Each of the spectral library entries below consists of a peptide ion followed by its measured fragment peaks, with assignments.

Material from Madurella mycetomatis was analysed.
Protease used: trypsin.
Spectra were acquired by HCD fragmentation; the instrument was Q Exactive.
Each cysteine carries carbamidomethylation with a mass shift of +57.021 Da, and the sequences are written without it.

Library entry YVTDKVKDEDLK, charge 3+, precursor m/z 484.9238
235.144=1.00 "a2"
260.197=0.59 "y2"
147.113=0.57 "y1"
747.388=0.32 "y6"
444.245=0.28 "int VTDK"
846.454=0.27 "y7"
619.293=0.23 "y5"
226.119=0.23
488.198=0.21 "int KDED"
244.129=0.19 "int DK"
360.103=0.18 "int DED"
426.235=0.14
931.432=0.14
715.366=0.14
345.177=0.13 "b6-NH3(2+)"
595.816=0.12 "y10(2+)"
504.268=0.11 "y4"
245.077=0.11 "int DE"
263.139=0.11 "b2"
175.119=0.10
242.186=0.10 "y2-H2O"
217.081=0.10 "int TD"
327.167=0.09
190.123=0.09
587.264=0.09
487.261=0.08
343.198=0.08 "int DKV"
173.128=0.08 "int VT-CO"
601.283=0.07 "y5-H2O"
171.076=0.07
375.224=0.07 "y3"
543.312=0.06
487.779=0.06 "y8(2+)"
1089.575=0.06 "y9"
201.123=0.06 "int VT"
974.554=0.05 "y8"
369.199=0.05
213.087=0.05
159.091=0.05
828.450=0.05 "y7-H2O"
189.087=0.05 "int TD-CO"
730.375=0.05
669.356=0.05
209.091=0.05
183.149=0.05
185.092=0.04
373.173=0.04 "int KDE"
687.371=0.04
275.208=0.04
240.134=0.04
624.317=0.04
470.186=0.04
243.170=0.04 "y2-NH3"
228.171=0.04 "int KV"
1044.511=0.04
577.285=0.04
147.044=0.04
325.188=0.04
199.107=0.04
170.060=0.04
525.299=0.04
729.369=0.04
813.388=0.04
258.144=0.04
237.134=0.04
251.102=0.04
416.253=0.04
830.399=0.04
231.124=0.03
371.194=0.03
573.281=0.03
442.193=0.03
717.350=0.03
1030.491=0.03
398.240=0.03
698.342=0.03
913.433=0.03
545.294=0.03 "y9(2+)"
700.351=0.03
502.774=0.03
169.097=0.03
944.466=0.03
407.210=0.03
197.165=0.03
623.315=0.03
524.248=0.03
225.159=0.03
600.336=0.03
816.412=0.03
833.434=0.03
466.224=0.03
309.158=0.03
198.124=0.03
209.139=0.03
697.341=0.03
509.270=0.03
706.370=0.02 "b6"
233.093=0.02
357.213=0.02 "y3-H2O"
166.061=0.02
Posterior probability: 0.99

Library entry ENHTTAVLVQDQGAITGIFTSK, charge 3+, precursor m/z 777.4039
753.360=1.00 "b7"
866.433=0.79 "b8"
173.128=0.78
482.261=0.63 "y4"
636.274=0.61 "b6-H2O"
654.282=0.51 "b6"
994.555=0.44 "y10"
335.191=0.43 "y3"
735.335=0.42 "b7-H2O"
652.371=0.36 "y6"
244.092=0.36 "b2"
201.123=0.35
381.152=0.33 "b3"
234.144=0.30 "y2"
792.423=0.25
565.236=0.25 "b5-H2O"
848.431=0.24 "b8-H2O"
937.534=0.24 "y9"
965.495=0.23 "b9"
482.197=0.21 "b4"
926.534=0.19
618.263=0.18
228.134=0.18 "int VQ"
725.357=0.18 "a7"
147.113=0.18 "y1"
227.065=0.18 "b2-NH3"
849.415=0.18 "b8-NH3"
547.224=0.17
645.353=0.17
412.146=0.17
272.160=0.16 "int TAV"
1106.586=0.16 "y11-NH3 iso1"
185.165=0.16 "int VL-CO"
583.245=0.16 "b5"
1221.608=0.15
226.082=0.15 "b2-H2O"
372.151=0.15 "int QDQ"
301.114=0.15 "int DQG"
386.204=0.15
257.124=0.14 "int QGA"
532.268=0.14
1237.632=0.14 "y12"
355.124=0.13
795.369=0.13
239.114=0.13 "int HT"
1105.584=0.13 "y11-NH3"
363.140=0.12 "b3-H2O"
483.190=0.12
992.542=0.12
343.161=0.12 "int VQD"
275.170=0.11
905.508=0.11
337.117=0.11
464.250=0.11 "y4-H2O"
247.074=0.11
249.124=0.11 "int FT"
343.198=0.10 "int GAIT"
385.217=0.10
938.520=0.10
403.229=0.10
216.134=0.10 "y2-H2O"
464.191=0.10 "b4-H2O"
213.159=0.09 "int VL"
465.177=0.09 "b4-NH3"
624.311=0.09
497.225=0.09
1122.595=0.09
382.209=0.09
838.438=0.09 "a8"
325.185=0.09
1238.663=0.09
595.352=0.09 "y5"
354.139=0.09
707.346=0.08
831.393=0.08
181.061=0.08
502.269=0.08
284.088=0.08
258.145=0.08
243.109=0.08
199.070=0.08
233.164=0.08
547.299=0.08
829.492=0.08
175.119=0.08
510.265=0.08
212.103=0.08
697.328=0.08 "b13(2+)"
231.113=0.08 "int FT-H2O"
868.468=0.08
1348.669=0.08 "y13-NH3"
215.139=0.08 "int IT"
767.375=0.08
947.490=0.08 "b9-H2O"
796.361=0.07
623.360=0.07
335.153=0.07
209.056=0.07
171.113=0.07 "int AV"
1857.333=0.07
Posterior probability: 0.99

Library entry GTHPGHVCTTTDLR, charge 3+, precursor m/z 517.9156
288.203=1.00 "y2"
866.402=0.36 "y7"
292.140=0.29 "int HPG"
175.119=0.26 "y1"
234.099=0.19
260.114=0.16
706.376=0.16 "y6"
587.264=0.14 "b6"
965.466=0.14 "y8"
195.088=0.12 "int GH"
296.135=0.12 "b3"
605.324=0.11 "y5"
209.140=0.09 "int HV-CO"
271.175=0.08 "y2-NH3"
391.208=0.08 "int PGHV"
264.145=0.06
559.272=0.06 "a6"
363.214=0.06
299.061=0.06
237.134=0.06 "int HV"
278.124=0.05 "b3-H2O"
235.119=0.05 "int HP"
429.199=0.05 "int HPGH"
158.092=0.05 "y1-NH3"
167.093=0.04 "int GH-CO"
156.113=0.04
172.108=0.04
274.130=0.04
280.140=0.04
849.385=0.04 "y7-NH3"
504.278=0.04 "y4"
588.276=0.04
252.109=0.04
848.396=0.04 "y7-H2O"
262.085=0.03 "int CT"
201.106=0.03
551.240=0.03 "int PGHVC"
322.152=0.03
552.270=0.03 "y9(2+) iso1"
757.390=0.03
150.066=0.03
508.206=0.03
1159.542=0.03 "y10"
250.129=0.03
403.231=0.03 "y3"
969.406=0.03
185.092=0.03 "int TT-H2O"
815.332=0.03
450.207=0.03 "b5"
178.061=0.03
239.113=0.03 "int TH"
201.124=0.02
462.260=0.02
411.185=0.02
388.173=0.02
551.769=0.02 "y9(2+)"
541.265=0.02
206.104=0.02
689.362=0.02
370.163=0.02
203.103=0.02 "int TT"
253.165=0.02
223.083=0.02
686.336=0.02 "b7"
300.119=0.02 "int TTD-H2O"
822.380=0.02
1359.256=0.02
159.076=0.02 "b2"
628.807=0.02 "y11(2+)"
330.177=0.02
266.161=0.02
426.192=0.02
318.129=0.02 "int TTD"
173.128=0.02
487.247=0.02 "y4-NH3"
685.351=0.02
688.361=0.02 "y6-H2O"
167.054=0.02
561.203=0.02
763.359=0.02
446.170=0.02
294.159=0.02 "y5-H2O(2+)"
164.118=0.02
561.292=0.02
294.134=0.02 "b6(2+)"
823.364=0.02
849.121=0.02
246.133=0.02
233.102=0.02
304.170=0.02
423.597=0.02
505.342=0.02
180.078=0.02
157.108=0.02 "y1-H2O"
171.076=0.02
234.134=0.02
190.097=0.02
507.667=0.02
409.689=0.02
345.120=0.02
Posterior probability: 0.99

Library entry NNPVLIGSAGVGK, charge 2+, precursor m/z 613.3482
169.134=1.00
1016.478=0.80
212.103=0.78
834.477=0.74
575.312=0.60 "y7"
197.129=0.54
175.119=0.53
155.082=0.53
801.482=0.50 "y9"
183.150=0.49
719.341=0.47
229.093=0.45 "b2"
216.098=0.44
282.182=0.44
688.398=0.43 "y8"
624.333=0.42
628.344=0.42
193.097=0.42
184.072=0.41
310.212=0.40
212.067=0.35 "b2-NH3"
173.092=0.35
230.082=0.34
185.092=0.34
204.134=0.33 "y2"
559.309=0.33
863.450=0.33
211.145=0.32
360.224=0.31 "y4"
229.119=0.31
635.260=0.30
213.087=0.30
390.237=0.29
318.144=0.29
147.113=0.28 "y1"
233.165=0.28
408.189=0.27 "b4-NH3"
518.290=0.26 "y6"
553.298=0.26
365.181=0.26
748.349=0.24
387.225=0.24
718.340=0.24
145.097=0.23
249.160=0.23
919.422=0.23
997.609=0.21 "y11"
944.459=0.20
369.214=0.20
195.040=0.20
769.438=0.20
157.097=0.20
862.435=0.20
737.428=0.19
303.205=0.19 "y3"
347.171=0.18
417.250=0.17
201.123=0.17
344.192=0.17
311.104=0.17
309.120=0.16 "b3-NH3"
226.118=0.16
524.275=0.16
557.288=0.16
263.139=0.16
431.265=0.16 "y5"
796.425=0.15
391.160=0.15
520.233=0.15
417.737=0.15
555.323=0.15
227.102=0.15
413.207=0.15
425.219=0.14 "b4"
361.187=0.14
357.066=0.14
244.130=0.14
287.136=0.14
358.163=0.14
159.077=0.14
273.119=0.14
445.243=0.14
983.473=0.14
289.188=0.13
267.107=0.13
372.186=0.13
167.045=0.13
554.576=0.13
265.118=0.13
323.174=0.13
217.082=0.13
502.251=0.13
230.113=0.13
311.173=0.12
244.166=0.12
215.140=0.12
284.160=0.12
185.129=0.12
247.108=0.12
326.180=0.12
Posterior probability: 0.99

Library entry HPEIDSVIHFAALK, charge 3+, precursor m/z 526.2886
235.119=1.00 "b2"
227.102=0.97
219.113=0.85
346.153=0.81 "b3-H2O"
199.107=0.77
891.457=0.74 "b8"
147.113=0.70 "y1"
285.134=0.66
661.291=0.60 "b6-H2O"
549.342=0.60 "y5"
540.290=0.58
873.455=0.57 "b8-H2O"
686.400=0.56 "y6"
263.139=0.55
427.209=0.54 "int HFAA"
760.356=0.53 "b7-H2O"
778.372=0.48 "b7"
455.213=0.47 "int PEID"
679.304=0.45 "b6"
338.162=0.45
260.196=0.43 "y2"
413.178=0.43
505.756=0.42 "b9-H2O(2+)"
402.270=0.41 "y4"
290.151=0.39 "int FAA"
331.234=0.33 "y3"
215.139=0.33
159.091=0.33
514.759=0.31 "b9(2+)"
191.118=0.31
356.172=0.30 "int HFA"
251.150=0.30
574.263=0.30 "b5-H2O"
257.140=0.29
343.703=0.26 "y6(2+)"
742.353=0.25
732.369=0.25
221.128=0.25
219.149=0.25
799.484=0.23 "y7"
874.443=0.22
633.298=0.22
613.319=0.21
643.285=0.21
699.350=0.20
340.187=0.20 "int PEI"
623.304=0.19
512.297=0.19
197.128=0.18
555.784=0.18
954.502=0.18
201.123=0.18
446.733=0.18
883.456=0.17
541.300=0.17
255.149=0.17
880.419=0.16
175.119=0.16
659.327=0.16 "b12(2+)"
641.316=0.16 "int PEIDSV"
187.087=0.16
166.061=0.15
398.217=0.15 "int IHF"
555.279=0.15
524.240=0.15
662.306=0.14
143.118=0.14
498.266=0.14
157.133=0.13
754.396=0.13
477.251=0.13 "b4"
542.241=0.13
143.081=0.13
730.681=0.13
446.234=0.12 "b8(2+)"
373.207=0.12
154.050=0.12
357.247=0.12
183.149=0.12
223.154=0.12
727.413=0.12
229.119=0.11
159.112=0.11
375.240=0.11
236.144=0.11
234.123=0.11
170.060=0.11
263.104=0.11
359.152=0.10
275.463=0.10
322.463=0.09
226.119=0.09
307.391=0.09
228.137=0.09
171.076=0.09
185.128=0.09
173.125=0.08
171.184=0.08
Posterior probability: 0.99

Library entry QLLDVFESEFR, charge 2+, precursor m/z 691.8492
814.379=1.00 "y6"
1028.471=0.99 "y8"
1141.551=0.91 "y9"
197.128=0.76
229.118=0.73 "int LD"
913.441=0.66 "y7"
538.262=0.64 "y4"
196.144=0.60
322.187=0.59 "y2"
214.155=0.57 "a2"
201.123=0.46 "int LD-CO"
667.299=0.45 "y5"
185.165=0.33
175.119=0.33 "y1"
224.139=0.31 "b2-H2O"
213.161=0.30
277.118=0.28 "int FE"
310.214=0.25
815.372=0.24
338.210=0.24 "b3-NH3"
187.106=0.24
159.092=0.23
594.645=0.23
337.221=0.23 "b3-H2O"
183.149=0.23
217.134=0.22
244.166=0.21
317.006=0.20
340.305=0.20
232.265=0.18
210.940=0.16
192.153=0.14
141.066=0.14
148.704=0.13
163.959=0.12
Posterior probability: 0.99